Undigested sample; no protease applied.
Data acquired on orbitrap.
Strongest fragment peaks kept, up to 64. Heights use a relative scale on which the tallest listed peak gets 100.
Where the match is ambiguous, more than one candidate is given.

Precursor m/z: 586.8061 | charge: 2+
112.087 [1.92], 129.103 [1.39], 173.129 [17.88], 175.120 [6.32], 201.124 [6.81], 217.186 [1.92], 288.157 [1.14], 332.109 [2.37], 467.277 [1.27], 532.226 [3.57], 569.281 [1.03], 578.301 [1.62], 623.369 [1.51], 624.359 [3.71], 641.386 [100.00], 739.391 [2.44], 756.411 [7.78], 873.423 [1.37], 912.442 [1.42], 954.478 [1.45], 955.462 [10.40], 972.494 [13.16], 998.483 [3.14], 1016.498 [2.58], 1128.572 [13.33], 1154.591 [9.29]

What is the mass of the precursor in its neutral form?
A neutral mass of 1171.598 Da follows from (m/z − 1.00728) × 2.

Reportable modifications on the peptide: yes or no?
None to report.

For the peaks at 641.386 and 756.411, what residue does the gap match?
They sit 115.025 apart, and that matches aspartate (D) (residue mass 115.027).

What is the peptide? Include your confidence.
{"TVSEDGPGVRR": "99%"}

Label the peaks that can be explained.
175.12: y1 | 641.39: y6 | 756.41: y7 | 972.49: y9 | 201.12: b2 | 288.16: b3 | 532.23: b5 | 998.48: b10 | 624.36: y6-NH3 | 739.39: y7-NH3 | 954.48: y9-H2O | 955.46: y9-NH3 | 173.13: a2 | 578.30: parent-NH3^2+ | 332.11: int SED | 112.09: imm R-NH3